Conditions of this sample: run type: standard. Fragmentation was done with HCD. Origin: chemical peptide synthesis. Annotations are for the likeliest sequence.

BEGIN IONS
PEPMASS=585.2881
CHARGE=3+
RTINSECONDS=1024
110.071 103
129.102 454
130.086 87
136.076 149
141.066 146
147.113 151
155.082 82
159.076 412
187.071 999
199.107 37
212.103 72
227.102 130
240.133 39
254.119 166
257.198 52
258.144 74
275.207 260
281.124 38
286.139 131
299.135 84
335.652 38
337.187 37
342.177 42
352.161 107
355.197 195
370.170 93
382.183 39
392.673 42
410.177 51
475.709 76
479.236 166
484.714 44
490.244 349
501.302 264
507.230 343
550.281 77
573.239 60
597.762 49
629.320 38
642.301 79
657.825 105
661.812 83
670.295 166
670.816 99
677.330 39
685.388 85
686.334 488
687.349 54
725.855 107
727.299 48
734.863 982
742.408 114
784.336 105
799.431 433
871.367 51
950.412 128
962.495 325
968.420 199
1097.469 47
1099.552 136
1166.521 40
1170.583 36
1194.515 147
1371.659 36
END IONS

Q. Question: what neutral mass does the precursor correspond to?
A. Evaluating 3 × (m/z − 1.00728) gives 1752.842 Da.

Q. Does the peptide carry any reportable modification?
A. None.

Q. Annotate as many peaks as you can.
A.
immonium H	110.071
y_1-H2O	129.102
y_1-NH3	130.086
immonium Y	136.076
y_1	147.113
internal PG	155.082
a_2	159.076
b_2	187.071
internal PE-CO	199.107
internal PGG	212.103
internal PE	227.102
y_2-H2O	257.198
a_3	258.144
y_2	275.207
b_3	286.139
internal PGGS	299.135
internal PEK-H2O	337.187
internal PEK	355.197
internal PGGSA	370.170
y_15+++	490.244
y_4	501.302
internal PGGSAH	507.230
y_10++	550.281
y_12++	629.320
y_13++	657.825
y_14-H2O++	677.330
y_6	685.388
y_14++	686.334
y_15-H2O++	725.855
y_15++	734.863
y_7	742.408
y_8	799.431
y_9	962.495
y_10	1099.552
b_13	1166.521
y_11	1170.583
y_14	1371.659

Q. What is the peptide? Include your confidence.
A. GEVPGGSAHYGGPSPEKK (99%)